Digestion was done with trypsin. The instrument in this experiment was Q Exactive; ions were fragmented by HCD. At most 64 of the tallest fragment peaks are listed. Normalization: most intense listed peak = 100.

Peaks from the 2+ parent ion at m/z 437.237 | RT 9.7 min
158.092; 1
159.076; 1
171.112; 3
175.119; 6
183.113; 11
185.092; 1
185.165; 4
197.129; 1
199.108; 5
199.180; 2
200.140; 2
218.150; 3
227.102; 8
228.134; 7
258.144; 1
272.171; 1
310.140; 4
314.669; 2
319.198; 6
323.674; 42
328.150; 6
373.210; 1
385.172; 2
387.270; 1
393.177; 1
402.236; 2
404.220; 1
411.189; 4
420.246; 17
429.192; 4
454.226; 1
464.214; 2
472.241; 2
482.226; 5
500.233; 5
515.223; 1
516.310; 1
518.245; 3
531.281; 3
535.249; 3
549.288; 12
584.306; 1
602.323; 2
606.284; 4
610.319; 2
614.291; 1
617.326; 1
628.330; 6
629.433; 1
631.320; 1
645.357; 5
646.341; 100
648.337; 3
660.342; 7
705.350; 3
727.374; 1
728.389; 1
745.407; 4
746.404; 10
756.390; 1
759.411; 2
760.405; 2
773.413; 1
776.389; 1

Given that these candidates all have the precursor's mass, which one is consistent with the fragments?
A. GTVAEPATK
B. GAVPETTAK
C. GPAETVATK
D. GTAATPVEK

Answer: B, GAVPETTAK. Per candidate, the matched b and y ions number 4 for A, 10 for B, 2 for C and 2 for D.

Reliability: near certain, 99%
Marked peaks: 197.129 = int(VP) | 199.108 = int(PE-CO) | 200.140 = a3 | 218.150 = y2 | 227.102 = int(PE) | 228.134 = b3 | 310.140 = int(PET-H2O) | 314.669 = y6-H2O^2+ | 319.198 = y3 | 323.674 = y6^2+ | 328.150 = int(PET) | 373.210 = y7^2+ | 402.236 = y4-H2O | 420.246 = y4 | 454.226 = b5 | 500.233 = int(PETTA) | 531.281 = y5-H2O | 549.288 = y5 | 628.330 = y6-H2O | 646.341 = y6 | 728.389 = y7-NH3 | 745.407 = y7
Apparently also in the isolation window: VAVASSADR (2+), giving 171.112 = b2 | 175.119 = y1 | 535.249 = y5 | 606.284 = y6 | 705.350 = y7 | 776.389 = y8